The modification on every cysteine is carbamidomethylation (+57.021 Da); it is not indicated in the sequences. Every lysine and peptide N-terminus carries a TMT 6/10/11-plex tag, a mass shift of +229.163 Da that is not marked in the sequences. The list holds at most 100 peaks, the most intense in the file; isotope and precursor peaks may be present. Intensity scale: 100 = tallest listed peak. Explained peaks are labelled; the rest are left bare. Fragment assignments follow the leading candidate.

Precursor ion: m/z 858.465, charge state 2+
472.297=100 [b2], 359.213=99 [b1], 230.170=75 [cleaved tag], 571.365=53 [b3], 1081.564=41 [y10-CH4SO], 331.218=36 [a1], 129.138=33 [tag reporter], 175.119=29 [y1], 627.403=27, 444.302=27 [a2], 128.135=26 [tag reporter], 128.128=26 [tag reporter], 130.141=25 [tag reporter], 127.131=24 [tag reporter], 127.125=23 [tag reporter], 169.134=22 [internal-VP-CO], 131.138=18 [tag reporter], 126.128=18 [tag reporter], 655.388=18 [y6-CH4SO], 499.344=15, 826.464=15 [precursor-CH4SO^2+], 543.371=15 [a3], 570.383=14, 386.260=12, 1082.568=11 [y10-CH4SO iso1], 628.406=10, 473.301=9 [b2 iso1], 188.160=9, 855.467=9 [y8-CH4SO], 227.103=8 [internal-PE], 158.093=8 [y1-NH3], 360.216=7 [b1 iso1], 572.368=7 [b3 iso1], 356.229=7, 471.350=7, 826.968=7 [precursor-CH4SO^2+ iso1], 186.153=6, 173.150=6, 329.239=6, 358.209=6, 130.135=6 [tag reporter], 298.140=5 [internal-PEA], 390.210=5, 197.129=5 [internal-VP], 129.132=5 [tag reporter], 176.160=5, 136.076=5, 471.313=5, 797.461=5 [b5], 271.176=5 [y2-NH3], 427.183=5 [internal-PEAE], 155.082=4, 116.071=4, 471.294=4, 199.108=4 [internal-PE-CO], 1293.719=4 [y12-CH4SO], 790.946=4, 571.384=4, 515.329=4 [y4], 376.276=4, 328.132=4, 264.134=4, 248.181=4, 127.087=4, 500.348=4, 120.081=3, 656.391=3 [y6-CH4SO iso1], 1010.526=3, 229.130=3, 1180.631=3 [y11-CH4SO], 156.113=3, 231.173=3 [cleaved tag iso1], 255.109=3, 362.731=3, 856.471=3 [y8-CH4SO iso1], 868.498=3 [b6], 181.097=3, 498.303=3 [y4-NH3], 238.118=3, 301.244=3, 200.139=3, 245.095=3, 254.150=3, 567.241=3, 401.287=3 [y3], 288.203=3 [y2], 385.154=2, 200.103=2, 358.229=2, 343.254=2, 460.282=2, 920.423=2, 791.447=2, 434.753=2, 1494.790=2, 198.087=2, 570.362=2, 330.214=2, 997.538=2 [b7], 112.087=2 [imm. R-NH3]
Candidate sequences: {"ELVPEAEGM[Oxidation]NILR": "99%"}
Calculated monoisotopic mass: 1714.9127 Da | Source protein: Nodulation protein E (EMIHUDRAFT_461962, R1D916) | Species: Emiliania huxleyi | Precursor neutral mass: 1714.915 Da
Further peaks fit a co-eluting peptide: VGIAGPM[Oxidation]TGPVAQYGDM[Oxidation]QFSGAR, 3+, precursor 857.76. Ions: b2 386.26, y4 390.21, b3 499.34, b4 570.38, b5 627.40

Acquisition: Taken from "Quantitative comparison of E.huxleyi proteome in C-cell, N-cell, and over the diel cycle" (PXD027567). Sample: Emiliania huxleyi. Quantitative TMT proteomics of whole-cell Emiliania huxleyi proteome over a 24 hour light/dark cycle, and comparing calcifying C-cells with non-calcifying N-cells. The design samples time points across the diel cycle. The peptides come from proteins digested with trypsin. MS instrument: Q Exactive HF | fragmentation: HCD.